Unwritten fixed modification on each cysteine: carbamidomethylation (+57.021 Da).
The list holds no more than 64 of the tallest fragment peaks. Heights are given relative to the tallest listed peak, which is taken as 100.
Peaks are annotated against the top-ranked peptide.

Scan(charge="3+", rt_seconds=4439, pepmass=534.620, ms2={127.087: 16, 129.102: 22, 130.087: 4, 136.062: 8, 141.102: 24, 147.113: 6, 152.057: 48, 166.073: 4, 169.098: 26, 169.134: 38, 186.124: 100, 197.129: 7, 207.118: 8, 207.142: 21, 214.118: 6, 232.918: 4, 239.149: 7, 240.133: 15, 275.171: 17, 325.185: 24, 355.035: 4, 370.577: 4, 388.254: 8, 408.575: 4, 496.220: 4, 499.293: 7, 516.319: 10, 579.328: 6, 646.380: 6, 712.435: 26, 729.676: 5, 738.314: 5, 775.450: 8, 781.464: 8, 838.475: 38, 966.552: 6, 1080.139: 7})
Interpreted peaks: 147.113 (y1), 275.171 (y3), 388.254 (y4), 516.319 (y5), 712.435 (y7), 214.118 (b2), 129.102 (y1-18), 130.087 (y1-17), 781.464 (y8-98), 838.475 (y9-98), 325.185 (b6-17(2+)), 186.124 (a2), 169.134 (int VP-28), 197.129 (int VP)
Top candidate: NVPVQKGS(+79.97)PVQLGAK [99%]
Mods: phosphorylation on S8
Chemical formula: C67H117N20O23P
Intensity explained: 56%
Cleavages seen: 6 of 14
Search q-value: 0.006
Taxon: Mus musculus
Neutral mass: 1600.838 Da
Order taken from the database: N1-V2, P3-S8, P9-V10, G13-A14

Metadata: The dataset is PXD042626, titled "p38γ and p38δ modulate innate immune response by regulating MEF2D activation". This one is from Mus musculus. The proteins had been digested by trypsin. The instrument used was Q Exactive HF.